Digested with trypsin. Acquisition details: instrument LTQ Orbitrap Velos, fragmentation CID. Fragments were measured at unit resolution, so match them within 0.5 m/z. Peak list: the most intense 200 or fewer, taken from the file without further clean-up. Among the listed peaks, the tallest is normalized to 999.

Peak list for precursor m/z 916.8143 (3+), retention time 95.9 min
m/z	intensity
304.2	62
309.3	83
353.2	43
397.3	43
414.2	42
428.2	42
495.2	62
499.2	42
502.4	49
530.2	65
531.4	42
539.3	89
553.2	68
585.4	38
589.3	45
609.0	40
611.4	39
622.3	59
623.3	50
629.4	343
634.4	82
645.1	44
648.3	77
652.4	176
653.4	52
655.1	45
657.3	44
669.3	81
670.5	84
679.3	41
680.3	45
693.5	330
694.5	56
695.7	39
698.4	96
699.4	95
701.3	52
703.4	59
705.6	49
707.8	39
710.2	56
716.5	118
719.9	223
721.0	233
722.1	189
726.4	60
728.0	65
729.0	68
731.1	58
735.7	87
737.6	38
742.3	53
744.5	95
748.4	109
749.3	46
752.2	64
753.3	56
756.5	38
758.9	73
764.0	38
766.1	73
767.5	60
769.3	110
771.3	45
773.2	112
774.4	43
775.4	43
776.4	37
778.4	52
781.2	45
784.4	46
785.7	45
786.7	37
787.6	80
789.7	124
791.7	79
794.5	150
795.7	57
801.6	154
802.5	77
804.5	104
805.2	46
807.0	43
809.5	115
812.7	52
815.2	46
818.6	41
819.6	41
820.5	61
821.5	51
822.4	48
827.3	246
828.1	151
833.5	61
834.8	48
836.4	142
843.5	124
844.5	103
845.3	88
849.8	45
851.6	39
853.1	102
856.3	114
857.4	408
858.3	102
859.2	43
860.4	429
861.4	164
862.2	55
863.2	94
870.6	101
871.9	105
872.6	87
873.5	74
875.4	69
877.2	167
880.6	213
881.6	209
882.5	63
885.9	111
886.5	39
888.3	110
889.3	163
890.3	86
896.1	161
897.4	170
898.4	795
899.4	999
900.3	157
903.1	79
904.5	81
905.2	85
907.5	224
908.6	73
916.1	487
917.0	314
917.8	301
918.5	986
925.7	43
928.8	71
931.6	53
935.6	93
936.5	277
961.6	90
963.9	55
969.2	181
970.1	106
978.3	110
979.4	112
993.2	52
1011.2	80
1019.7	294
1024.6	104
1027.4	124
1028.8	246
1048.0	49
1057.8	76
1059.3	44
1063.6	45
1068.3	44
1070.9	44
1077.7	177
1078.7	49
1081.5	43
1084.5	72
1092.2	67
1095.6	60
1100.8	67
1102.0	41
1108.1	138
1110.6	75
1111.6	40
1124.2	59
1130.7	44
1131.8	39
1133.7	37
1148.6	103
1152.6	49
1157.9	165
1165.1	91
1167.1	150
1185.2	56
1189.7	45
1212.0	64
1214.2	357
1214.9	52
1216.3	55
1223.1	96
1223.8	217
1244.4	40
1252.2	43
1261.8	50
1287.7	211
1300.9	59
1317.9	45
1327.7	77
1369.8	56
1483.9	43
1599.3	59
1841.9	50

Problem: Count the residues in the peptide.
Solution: 24 residues long.

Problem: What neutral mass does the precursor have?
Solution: 2747.421 Da, i.e. (m/z − 1.00728) × 3.

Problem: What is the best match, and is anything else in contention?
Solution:
  ERVDEVVTVSDEEIAVALTYLLER (0.99)

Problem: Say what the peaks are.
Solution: 304.2: y2, 629.4: b5, 693.5: y5, 694.5: y5 M+1, 744.5: b13^2, 794.5: y6, 836.4: b15^2, 877.2: b16-18^2, 885.9: b16^2, 907.5: y7, 908.6: y7 M+1, 961.6: y17^2 or y8-17, 969.2: b18-18^2, 978.3: b18^2, 1011.2: y18^2, 1019.7: b19-18^2, 1028.8: b19^2, 1077.7: y9, 1078.7: y9 M+1, 1130.7: y10-18, 1148.6: y10, 1214.2: b22-18^2, 1223.1: b22^2 or y22-18^2, 1261.8: y11, 1287.7: b23^2, 1841.9: b17

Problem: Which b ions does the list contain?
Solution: b5, b13, b15, b16, b17, b18, b19 and b23.